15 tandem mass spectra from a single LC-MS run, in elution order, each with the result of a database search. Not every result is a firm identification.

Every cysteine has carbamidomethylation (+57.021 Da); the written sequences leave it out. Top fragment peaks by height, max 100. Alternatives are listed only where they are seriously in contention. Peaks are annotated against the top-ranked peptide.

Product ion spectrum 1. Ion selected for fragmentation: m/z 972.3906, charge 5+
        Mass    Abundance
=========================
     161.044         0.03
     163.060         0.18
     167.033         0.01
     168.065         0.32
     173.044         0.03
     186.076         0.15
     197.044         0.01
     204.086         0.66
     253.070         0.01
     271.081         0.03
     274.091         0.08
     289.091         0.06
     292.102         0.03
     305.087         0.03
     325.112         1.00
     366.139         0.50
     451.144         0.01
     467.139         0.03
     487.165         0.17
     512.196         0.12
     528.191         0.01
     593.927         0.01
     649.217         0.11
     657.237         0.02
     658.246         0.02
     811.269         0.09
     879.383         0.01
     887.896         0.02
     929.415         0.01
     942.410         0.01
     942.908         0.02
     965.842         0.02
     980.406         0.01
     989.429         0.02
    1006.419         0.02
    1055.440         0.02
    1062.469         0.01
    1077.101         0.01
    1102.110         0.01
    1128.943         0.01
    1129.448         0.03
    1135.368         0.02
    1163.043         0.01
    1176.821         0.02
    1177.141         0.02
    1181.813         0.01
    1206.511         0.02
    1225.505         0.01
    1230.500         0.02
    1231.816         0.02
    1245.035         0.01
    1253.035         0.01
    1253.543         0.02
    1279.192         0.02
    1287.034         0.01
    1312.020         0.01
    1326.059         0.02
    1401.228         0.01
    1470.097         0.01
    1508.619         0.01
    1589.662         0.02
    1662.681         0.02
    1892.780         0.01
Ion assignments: nothing assigned
What it could be: no confident match
Observed mass: 4856.917 Da

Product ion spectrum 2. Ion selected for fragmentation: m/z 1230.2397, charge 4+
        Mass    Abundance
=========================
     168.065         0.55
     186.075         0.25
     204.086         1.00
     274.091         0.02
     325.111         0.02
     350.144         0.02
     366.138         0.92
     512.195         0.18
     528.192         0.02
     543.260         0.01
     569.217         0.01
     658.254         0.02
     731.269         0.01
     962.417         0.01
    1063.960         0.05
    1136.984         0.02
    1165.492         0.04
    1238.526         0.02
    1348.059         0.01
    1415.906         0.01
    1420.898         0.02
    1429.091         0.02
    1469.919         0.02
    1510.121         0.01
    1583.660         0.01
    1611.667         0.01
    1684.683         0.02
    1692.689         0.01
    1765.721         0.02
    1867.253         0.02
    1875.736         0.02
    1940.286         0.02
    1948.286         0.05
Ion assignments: nothing assigned
What it could be: no confident match
Observed mass: 4916.930 Da

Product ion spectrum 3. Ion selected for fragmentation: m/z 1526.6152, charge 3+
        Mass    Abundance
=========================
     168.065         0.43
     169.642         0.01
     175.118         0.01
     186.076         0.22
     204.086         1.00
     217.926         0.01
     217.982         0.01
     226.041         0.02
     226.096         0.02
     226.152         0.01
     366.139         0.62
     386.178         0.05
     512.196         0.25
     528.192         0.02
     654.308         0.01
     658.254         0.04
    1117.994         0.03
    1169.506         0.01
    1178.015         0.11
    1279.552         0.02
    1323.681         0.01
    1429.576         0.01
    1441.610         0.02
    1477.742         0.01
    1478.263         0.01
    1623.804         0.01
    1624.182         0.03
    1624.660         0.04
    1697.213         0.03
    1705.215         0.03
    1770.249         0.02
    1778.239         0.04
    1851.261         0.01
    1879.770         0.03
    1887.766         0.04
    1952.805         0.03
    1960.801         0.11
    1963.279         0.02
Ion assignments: nothing assigned
What it could be: no confident match
Observed mass: 4576.824 Da

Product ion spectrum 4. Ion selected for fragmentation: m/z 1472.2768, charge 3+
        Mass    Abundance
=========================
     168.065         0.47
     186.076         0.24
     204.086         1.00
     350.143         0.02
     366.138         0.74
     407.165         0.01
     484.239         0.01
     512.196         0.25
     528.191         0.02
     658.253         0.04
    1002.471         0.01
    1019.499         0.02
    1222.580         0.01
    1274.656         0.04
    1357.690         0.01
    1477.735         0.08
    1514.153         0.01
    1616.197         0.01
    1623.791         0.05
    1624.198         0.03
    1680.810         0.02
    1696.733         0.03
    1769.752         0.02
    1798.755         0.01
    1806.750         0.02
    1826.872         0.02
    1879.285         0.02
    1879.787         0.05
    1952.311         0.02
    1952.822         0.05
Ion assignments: nothing assigned
What it could be: no confident match
Observed mass: 4413.809 Da

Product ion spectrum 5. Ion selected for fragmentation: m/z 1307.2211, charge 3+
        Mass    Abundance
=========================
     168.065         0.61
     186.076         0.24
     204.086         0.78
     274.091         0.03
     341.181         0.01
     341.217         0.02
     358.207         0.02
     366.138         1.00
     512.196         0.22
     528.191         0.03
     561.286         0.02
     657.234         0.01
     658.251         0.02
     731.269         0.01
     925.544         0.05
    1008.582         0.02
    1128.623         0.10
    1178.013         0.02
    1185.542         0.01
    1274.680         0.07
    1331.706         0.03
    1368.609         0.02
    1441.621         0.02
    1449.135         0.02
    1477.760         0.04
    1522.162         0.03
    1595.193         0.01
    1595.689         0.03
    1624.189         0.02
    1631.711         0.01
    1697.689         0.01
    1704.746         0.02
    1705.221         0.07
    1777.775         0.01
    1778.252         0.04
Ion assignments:
168.065	HexNAc-2H2O oxonium
186.076	HexNAc-H2O oxonium
204.086	HexNAc oxonium
341.181	y3-NH3
341.217	b3
358.207	y3
366.138	HexHexNAc oxonium
512.196	HexHexNAcFuc oxonium
528.191	Hex2HexNAc oxonium
925.544	Y0
1128.623	Y1
1274.680	Y1+Fuc
1331.706	Y2
1477.760	Y2+Fuc
What it could be:
1. LLNINPNK carrying about 2994 Da of N-glycan of unsettled composition (confidence 90%)
Observed mass: 3918.641 Da

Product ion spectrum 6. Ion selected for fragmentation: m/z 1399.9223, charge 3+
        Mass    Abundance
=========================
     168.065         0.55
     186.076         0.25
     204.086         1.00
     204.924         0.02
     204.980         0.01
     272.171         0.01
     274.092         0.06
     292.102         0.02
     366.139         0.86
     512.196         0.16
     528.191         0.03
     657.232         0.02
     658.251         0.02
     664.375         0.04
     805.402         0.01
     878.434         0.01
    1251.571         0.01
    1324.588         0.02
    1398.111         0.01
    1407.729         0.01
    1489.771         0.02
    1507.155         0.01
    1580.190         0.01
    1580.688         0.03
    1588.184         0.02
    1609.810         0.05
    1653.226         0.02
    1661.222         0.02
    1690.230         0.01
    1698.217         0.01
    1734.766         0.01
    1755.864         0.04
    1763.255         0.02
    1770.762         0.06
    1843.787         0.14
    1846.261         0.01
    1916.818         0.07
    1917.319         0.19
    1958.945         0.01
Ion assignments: nothing assigned
What it could be: unassigned
Observed mass: 4196.745 Da

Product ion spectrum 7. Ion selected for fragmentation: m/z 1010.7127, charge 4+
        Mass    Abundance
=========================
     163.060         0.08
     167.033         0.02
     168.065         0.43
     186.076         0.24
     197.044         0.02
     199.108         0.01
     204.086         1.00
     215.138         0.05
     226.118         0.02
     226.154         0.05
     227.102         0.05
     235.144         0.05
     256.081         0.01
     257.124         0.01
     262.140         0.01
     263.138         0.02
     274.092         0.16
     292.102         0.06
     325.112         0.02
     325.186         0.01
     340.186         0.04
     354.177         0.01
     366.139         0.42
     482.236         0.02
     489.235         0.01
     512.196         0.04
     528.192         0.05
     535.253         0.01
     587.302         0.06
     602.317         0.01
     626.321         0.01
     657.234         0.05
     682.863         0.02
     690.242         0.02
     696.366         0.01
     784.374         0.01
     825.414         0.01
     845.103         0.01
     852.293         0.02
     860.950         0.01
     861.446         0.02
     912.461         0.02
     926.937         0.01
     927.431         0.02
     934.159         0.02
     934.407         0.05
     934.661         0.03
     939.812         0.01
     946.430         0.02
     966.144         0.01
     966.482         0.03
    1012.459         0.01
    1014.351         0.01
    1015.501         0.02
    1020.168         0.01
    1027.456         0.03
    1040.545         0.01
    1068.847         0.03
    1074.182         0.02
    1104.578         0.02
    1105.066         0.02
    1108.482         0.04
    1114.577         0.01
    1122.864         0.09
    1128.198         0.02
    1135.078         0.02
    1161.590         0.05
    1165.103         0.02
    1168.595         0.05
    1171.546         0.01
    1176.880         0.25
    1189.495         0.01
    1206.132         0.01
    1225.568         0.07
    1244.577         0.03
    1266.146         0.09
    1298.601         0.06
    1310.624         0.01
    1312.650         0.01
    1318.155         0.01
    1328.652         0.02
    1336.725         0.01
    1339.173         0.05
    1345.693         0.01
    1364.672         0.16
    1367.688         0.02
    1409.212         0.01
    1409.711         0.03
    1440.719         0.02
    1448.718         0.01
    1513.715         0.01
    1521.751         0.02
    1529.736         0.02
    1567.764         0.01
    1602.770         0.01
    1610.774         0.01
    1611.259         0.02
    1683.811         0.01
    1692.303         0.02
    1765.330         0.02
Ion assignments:
168.065	HexNAc-2H2O oxonium
186.076	HexNAc-H2O oxonium
199.108	internal PE-CO
204.086	HexNAc oxonium
226.154	internal PK
227.102	internal PE
235.144	a2
262.140	y2
263.138	b2
340.186	internal PEL
366.139	HexHexNAc oxonium
489.235	b4
512.196	HexHexNAcFuc oxonium
528.192	Hex2HexNAc oxonium
587.302	y5
602.317	b5
966.144	Y3^3
966.482	Y3^3 13C
1020.168	Y4^3
1074.182	Y5^3
1266.146	Y1^2
1339.173	Y1+Fuc^2
1367.688	Y2^2
1440.719	Y2+Fuc^2
1448.718	Y3^2
1529.736	Y4^2
1610.774	Y5^2
What it could be:
1. VYPELPKPSISSNNSKPVEDK with an N-glycan of about 1712 Da, composition not settled (confidence 90%)
Observed mass: 4038.822 Da

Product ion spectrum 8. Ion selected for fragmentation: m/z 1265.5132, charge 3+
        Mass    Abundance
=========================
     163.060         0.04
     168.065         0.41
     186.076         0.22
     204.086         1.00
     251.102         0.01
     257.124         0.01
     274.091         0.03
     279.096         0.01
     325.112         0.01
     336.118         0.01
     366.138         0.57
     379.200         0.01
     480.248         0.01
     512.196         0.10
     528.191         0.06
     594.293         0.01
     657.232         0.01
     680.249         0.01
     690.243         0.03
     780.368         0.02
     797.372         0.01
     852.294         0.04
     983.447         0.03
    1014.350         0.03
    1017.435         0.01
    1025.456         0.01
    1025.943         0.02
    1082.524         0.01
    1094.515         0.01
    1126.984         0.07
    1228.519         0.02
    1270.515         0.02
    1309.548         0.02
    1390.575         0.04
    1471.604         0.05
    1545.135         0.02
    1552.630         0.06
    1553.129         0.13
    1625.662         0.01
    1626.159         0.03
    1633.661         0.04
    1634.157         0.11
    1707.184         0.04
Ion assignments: nothing assigned
What it could be: not identified
Observed mass: 3793.518 Da

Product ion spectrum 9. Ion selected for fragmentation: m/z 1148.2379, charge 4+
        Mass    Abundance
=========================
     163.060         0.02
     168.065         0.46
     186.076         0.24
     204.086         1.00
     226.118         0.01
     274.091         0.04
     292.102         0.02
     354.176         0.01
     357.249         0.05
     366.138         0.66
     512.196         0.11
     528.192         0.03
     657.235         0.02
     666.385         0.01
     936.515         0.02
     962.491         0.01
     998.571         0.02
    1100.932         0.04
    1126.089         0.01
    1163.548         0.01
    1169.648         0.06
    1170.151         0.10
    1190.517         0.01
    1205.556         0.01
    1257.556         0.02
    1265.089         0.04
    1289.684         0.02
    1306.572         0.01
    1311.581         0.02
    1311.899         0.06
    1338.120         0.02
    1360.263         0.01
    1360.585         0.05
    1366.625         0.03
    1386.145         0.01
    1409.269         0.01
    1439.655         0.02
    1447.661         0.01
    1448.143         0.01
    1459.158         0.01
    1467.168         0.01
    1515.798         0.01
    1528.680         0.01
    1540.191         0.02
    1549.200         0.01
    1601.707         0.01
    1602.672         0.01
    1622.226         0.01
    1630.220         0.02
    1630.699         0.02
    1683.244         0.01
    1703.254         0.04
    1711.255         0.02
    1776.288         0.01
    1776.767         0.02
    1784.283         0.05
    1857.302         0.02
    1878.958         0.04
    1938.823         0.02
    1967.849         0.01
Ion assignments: nothing assigned
What it could be: no peptide assigned
Observed mass: 4588.922 Da

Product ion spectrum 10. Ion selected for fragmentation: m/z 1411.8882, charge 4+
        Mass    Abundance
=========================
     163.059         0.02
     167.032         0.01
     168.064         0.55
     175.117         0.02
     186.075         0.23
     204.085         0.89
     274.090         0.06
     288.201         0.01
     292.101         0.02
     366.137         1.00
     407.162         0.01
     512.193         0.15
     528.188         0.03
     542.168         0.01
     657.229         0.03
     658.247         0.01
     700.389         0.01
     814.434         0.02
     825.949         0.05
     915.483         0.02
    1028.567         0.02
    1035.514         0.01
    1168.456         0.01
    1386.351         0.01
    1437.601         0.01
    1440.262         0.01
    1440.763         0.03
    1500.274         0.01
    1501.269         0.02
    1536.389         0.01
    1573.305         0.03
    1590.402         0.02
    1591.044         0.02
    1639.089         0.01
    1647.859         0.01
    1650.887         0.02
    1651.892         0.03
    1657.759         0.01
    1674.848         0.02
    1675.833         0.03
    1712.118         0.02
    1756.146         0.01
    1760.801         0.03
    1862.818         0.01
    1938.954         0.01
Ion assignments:
168.064	HexNAc-2H2O oxonium
175.117	y1
186.075	HexNAc-H2O oxonium
204.085	HexNAc oxonium
288.201	y2
366.137	HexHexNAc oxonium
512.193	HexHexNAcFuc oxonium
528.188	Hex2HexNAc oxonium
700.389	y6
814.434	y7
825.949	y15^2
915.483	y8
1028.567	y9
1500.274	Y1^2
1573.305	Y1+Fuc^2
1650.887	y15
1651.892	y15 13C
1674.848	Y2+Fuc^2
What it could be:
1. RSNYTPITNVPPEVTVLTNSPVELR carrying about 2848 Da of N-glycan of unsettled composition (confidence 90%)
Observed mass: 5643.524 Da

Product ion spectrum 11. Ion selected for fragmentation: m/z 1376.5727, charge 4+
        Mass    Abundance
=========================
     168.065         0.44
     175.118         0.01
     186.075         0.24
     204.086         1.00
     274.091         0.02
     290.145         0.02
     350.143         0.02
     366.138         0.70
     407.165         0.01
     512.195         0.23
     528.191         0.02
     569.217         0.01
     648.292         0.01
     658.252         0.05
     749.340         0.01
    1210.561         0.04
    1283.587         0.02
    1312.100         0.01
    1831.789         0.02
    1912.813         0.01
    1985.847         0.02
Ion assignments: nothing assigned
What it could be: unassigned
Observed mass: 5502.262 Da

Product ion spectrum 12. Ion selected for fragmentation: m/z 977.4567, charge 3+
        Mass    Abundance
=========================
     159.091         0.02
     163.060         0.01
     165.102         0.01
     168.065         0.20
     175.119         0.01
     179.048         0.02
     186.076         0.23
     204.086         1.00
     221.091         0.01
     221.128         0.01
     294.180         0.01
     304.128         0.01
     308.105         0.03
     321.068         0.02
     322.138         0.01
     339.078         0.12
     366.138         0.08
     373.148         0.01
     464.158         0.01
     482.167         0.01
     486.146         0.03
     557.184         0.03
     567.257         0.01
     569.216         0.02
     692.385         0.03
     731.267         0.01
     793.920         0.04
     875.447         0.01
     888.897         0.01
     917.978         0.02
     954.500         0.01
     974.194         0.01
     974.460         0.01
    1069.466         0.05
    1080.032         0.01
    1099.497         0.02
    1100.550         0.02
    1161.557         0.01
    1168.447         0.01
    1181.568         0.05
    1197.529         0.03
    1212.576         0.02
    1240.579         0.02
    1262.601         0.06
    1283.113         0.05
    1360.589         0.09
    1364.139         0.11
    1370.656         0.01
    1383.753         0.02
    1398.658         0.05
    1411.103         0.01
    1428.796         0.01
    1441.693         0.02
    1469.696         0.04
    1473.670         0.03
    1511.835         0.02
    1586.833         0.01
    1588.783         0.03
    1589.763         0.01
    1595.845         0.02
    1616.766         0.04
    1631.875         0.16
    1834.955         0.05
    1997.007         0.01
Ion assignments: nothing assigned
What it could be: no confident match
Observed mass: 2929.348 Da

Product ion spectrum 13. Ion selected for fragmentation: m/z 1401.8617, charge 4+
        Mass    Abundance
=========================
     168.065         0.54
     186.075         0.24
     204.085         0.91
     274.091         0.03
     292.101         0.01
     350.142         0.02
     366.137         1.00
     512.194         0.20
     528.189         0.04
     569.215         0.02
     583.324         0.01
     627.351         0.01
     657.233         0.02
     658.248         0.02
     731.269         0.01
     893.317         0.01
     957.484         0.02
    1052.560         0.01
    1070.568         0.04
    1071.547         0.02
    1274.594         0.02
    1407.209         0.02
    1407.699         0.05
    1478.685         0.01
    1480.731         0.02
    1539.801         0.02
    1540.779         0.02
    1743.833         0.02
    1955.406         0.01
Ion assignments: nothing assigned
What it could be: no peptide assigned
Observed mass: 5603.418 Da

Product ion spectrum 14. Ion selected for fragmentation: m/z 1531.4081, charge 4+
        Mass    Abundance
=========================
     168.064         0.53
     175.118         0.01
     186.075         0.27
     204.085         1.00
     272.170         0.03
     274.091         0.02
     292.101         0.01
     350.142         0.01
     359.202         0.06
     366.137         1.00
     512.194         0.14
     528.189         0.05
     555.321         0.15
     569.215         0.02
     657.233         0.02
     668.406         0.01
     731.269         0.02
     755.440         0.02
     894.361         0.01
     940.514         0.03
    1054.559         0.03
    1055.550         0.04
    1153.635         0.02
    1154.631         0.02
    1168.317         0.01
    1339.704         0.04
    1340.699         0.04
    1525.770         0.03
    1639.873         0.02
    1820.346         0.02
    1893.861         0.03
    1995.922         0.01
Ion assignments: nothing assigned
What it could be: no peptide assigned
Observed mass: 6121.603 Da

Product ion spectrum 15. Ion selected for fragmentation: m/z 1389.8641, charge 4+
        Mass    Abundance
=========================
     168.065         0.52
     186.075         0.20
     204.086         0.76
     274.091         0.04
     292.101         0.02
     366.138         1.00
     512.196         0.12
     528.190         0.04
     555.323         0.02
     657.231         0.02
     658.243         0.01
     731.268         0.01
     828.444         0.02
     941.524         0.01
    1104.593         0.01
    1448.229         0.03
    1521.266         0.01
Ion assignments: nothing assigned
What it could be: unidentified
Observed mass: 5555.427 Da

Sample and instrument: Proteins digested either in solution (ISD) or by protein aggregation capture (PAC); optional plasma pretreatments coded SMSC and RPR; LC-MS/MS proteomics. Digestion: trypsin. How were the ions fragmented? By HCD.